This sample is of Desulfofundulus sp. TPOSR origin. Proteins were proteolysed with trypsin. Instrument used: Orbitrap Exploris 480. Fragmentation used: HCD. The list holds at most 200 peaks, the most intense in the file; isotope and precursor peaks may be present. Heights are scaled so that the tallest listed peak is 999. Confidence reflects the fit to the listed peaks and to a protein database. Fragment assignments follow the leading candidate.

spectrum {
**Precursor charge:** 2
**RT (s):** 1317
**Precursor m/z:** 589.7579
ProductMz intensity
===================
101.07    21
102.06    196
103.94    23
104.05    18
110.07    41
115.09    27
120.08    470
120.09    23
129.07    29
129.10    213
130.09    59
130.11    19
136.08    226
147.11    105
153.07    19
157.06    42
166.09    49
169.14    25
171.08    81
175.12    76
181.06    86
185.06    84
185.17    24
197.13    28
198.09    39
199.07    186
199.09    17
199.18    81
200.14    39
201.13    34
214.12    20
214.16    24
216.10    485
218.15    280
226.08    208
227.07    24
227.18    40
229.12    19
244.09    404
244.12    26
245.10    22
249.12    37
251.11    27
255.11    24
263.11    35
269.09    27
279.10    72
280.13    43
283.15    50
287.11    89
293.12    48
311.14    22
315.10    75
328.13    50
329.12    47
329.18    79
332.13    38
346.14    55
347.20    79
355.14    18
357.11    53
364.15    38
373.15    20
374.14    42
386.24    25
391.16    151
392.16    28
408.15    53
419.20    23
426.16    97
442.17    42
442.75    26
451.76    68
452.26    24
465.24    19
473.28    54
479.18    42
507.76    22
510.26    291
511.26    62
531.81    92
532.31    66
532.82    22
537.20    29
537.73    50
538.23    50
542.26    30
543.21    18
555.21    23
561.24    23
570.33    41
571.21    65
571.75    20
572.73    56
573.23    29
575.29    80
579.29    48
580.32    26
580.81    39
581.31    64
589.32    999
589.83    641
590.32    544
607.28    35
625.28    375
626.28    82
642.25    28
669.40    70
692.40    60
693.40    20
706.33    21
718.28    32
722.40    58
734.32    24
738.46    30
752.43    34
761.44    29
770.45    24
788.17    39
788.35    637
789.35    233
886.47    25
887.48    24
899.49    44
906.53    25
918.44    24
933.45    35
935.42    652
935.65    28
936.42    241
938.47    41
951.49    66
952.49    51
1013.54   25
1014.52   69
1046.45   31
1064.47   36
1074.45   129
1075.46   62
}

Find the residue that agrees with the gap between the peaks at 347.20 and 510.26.
The spacing of 163.06 matches tyrosine (Y), whose residue mass is 163.06.

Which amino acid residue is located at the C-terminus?
K, lysine.

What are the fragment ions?
147.11 -> y1+ +K; 218.15 -> y2+ +A; 347.20 -> y3+ +E; 510.26 -> y4+ +Y; 625.28 -> y5+ +D; 788.35 -> y6+ +Y; 935.42 -> y7+ +F; 1064.47 -> y8+ +E; 244.09 -> b2+ +NE; 391.16 -> b3+ +F; 129.10 -> y1-H2O+; 130.09 -> y1-NH3+; 200.14 -> y2-H2O+; 201.13 -> y2-NH3+; 329.18 -> y3-H2O+; 607.28 -> y5-H2O+; 1046.45 -> y8-H2O+; 226.08 -> b2-H2O+; 227.07 -> b2-NH3+; 373.15 -> b3-H2O+; 374.14 -> b3-NH3+; 537.20 -> b4-NH3+; 216.10 -> a2+; 251.11 -> YD-CO internal; 279.10 -> YD internal; 283.15 -> FY-CO internal; 293.12 -> YE internal; 311.14 -> FY internal; 364.15 -> YEA internal; 408.15 -> DYE internal; 442.17 -> YDY internal; 479.18 -> DYEA internal; 555.21 -> EFYD internal; 102.06 -> imm E; 120.08 -> imm F; 136.08 -> imm Y; 130.11 -> y1-H2O+ isotope; 245.10 -> b2+ isotope; 511.26 -> y4+ isotope; 626.28 -> y5+ isotope; 789.35 -> y6+ isotope; 936.42 -> y7+ isotope

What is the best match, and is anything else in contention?
NEFYDYEAK
Probability correct: 0.99

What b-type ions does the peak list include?
b2 and b3.